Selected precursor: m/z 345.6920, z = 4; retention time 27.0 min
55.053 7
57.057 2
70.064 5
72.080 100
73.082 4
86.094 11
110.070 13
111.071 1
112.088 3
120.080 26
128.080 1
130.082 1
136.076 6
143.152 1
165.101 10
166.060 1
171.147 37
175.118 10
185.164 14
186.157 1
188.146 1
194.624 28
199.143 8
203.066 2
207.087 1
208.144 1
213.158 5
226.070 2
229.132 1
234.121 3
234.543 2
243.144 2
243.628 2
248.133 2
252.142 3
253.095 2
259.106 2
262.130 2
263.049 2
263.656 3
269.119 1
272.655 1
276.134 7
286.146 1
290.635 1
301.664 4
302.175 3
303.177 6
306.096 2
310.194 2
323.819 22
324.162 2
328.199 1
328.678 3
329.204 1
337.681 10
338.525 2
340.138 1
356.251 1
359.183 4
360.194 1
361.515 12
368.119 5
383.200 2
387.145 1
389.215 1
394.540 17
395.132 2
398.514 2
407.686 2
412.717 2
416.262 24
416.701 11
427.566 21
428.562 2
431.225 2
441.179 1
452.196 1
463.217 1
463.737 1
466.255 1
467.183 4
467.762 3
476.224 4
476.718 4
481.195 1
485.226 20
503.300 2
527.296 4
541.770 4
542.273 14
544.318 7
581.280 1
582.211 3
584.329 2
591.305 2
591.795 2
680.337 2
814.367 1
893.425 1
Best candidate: VVVIHDDVN[Deamidated]GRR
Estimated confidence: near certain
Close rivals: none close
Modified residues: deamidation on N9; Chemical formula: C58H98N20O19; Theoretical neutral mass: 1378.7317 Da; Protein match: Lipoprotein (HFX_0491, I3R1W2); Measured neutral mass: 1378.739 Da; Residues the ladder does not order: D7-V8, G10-R11
Marked peaks:
* 175.118 = y1
* 194.624 = y3 2+
* 252.142 = y4 2+
* 359.183 = y6 2+
* 416.701 = y7 2+
* 485.226 = y8 2+
* 323.819 = y8 3+
* 541.770 = y9 2+
* 361.515 = y9 3+
* 591.305 = y10 2+
* 394.540 = y10 3+
* 427.566 = y11 3+
* 199.143 = b2
* 243.628 = y4-NH3 2+
* 814.367 = y7-H2O
* 407.686 = y7-H2O 2+
* 476.224 = y8-H2O 2+
* 476.718 = y8-NH3 2+
* 171.147 = a2
* 185.164 = internal VI-CO
* 213.158 = internal VI
* 253.095 = internal HD
* 368.119 = internal HDD
* 72.080 = immonium V
* 86.094 = immonium L/I
* 110.070 = immonium H
* 112.088 = immonium R-NH3
* 73.082 = immonium V isotope

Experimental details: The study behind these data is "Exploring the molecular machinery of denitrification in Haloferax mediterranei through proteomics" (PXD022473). The sample was taken from Haloferax mediterranei ATCC 33500. The sample: strain: R-4 (ATCC 33500); material: membrane fraction (detergent micelles); genotype: wild type; treatment: anaerobic with 50 mM nitrate (denitrifying); time: 6 days anaerobic incubation; medium: 20% salt water with 0.5% yeast extract; extract: Triton X-100 solubilised membrane proteins; method: reversed-phase peptide LC, positive ESI QTOF, Auto MS/MS. The sample was digested using trypsin. The peptide ions were fragmented by CID.